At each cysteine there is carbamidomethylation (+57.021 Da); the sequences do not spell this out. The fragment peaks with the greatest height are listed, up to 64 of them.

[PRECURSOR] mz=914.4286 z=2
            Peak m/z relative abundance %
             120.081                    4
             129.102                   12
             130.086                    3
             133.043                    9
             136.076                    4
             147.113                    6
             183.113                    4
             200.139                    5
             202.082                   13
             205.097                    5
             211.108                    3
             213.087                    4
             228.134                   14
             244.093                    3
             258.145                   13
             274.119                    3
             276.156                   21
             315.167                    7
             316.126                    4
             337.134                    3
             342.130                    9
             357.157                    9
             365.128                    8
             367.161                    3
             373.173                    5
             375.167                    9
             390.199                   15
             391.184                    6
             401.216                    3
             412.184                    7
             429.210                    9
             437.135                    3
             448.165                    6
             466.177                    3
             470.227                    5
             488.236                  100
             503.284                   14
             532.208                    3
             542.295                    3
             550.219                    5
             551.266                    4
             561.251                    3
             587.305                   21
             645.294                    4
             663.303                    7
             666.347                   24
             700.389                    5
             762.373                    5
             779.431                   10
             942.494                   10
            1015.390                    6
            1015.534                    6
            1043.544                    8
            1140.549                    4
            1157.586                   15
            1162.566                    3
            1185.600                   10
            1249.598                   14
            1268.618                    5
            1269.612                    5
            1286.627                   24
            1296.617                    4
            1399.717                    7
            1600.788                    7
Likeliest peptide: FGCTISM(ox)SDIIVPDEK, secure, 99%
Modified residues: oxidation on M7
Calculated mass: 1826.8430 Da
Cleavages seen: 13 of 15
Residues whose order the peaks leave open: F1-G2, S8-D9
Assigned peaks: {"488.236": "y4", "276.156": "y2", "587.305": "y5", "1249.598": "y11", "258.145": "y2-H2O", "129.102": "y1-H2O", "1185.600": "y11-CH4SO", "357.157": "int(CTI-H2O)", "133.043": "immonium C(cam)", "375.167": "int(CTI)", "342.130": "int(PDE)", "365.128": "b3", "1399.717": "y13-CH4SO", "448.165": "b4-H2O", "147.113": "y1", "391.184": "y3", "1015.390": "b9", "1015.534": "y9", "470.227": "y4-H2O", "205.097": "b2", "373.173": "y3-H2O", "700.389": "y6", "213.087": "int(PD)", "120.081": "immonium F", "466.177": "b4", "561.251": "b5-H2O", "437.135": "int(SM(ox)SD)", "130.086": "y1-NH3", "337.134": "a3", "1162.566": "y10"}

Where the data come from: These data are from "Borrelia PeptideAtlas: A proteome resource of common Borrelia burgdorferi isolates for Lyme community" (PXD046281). Sample source (organism): Borreliella burgdorferi. Conditions of this sample: run type: fraction series; strain: B31-5A4; extract: total proteome, high pH reversed-phase fractionation; fraction: fraction 1.